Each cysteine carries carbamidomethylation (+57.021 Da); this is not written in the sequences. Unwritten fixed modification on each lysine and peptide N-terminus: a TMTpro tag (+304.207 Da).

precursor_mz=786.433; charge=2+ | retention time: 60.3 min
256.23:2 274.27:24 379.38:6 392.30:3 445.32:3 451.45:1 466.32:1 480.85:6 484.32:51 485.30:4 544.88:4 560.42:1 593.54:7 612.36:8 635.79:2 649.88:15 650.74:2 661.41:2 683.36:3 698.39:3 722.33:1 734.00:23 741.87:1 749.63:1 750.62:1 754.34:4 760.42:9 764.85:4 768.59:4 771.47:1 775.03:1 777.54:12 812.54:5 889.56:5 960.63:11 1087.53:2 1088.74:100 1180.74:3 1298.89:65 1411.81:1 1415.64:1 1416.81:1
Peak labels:
* 1088.74 = b8
* 1298.89 = b10
* 484.32 = y5
* 274.27 = y3
* 777.54 = p-H2O++
* 960.63 = b7
* 760.42 = b5
* 612.36 = y6
* 812.54 = y8
* 889.56 = b6
* 485.30 = y5 isotope
* 1180.74 = y12
* 683.36 = y7
* 392.30 = b1
* 256.23 = y3-H2O
* 661.41 = b4
* 560.42 = b3
Proposed sequence: SPATVEAQPLPAS [99%]
Elemental formula: C63[13C]7H115N15[15N]2O23
Explained intensity: 76%
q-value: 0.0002
Protein: Coiled-coil-helix-coiled-coil-helix domain-containing protein 5 (CHCHD5, Q9BSY4)
Measured neutral mass: 1570.851 Da
Stretches of unproven order: P2-A3, P9-L10, P11-S13

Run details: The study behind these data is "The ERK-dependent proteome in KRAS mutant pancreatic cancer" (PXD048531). Sample: Homo sapiens. Recorded for this sample: material: cultured cells; health: pancreatic ductal adenocarcinoma (KRAS mutant); extract: total peptides (global proteome); multiplexed conditions: SCH772984 1 uM vs vehicle (DMSO), 1 h and 24 h; fraction: 8. Digested with trypsin. Which instrument and fragmentation? Orbitrap Fusion Lumos and CID. Fragment m/z values are accurate only to about 0.5.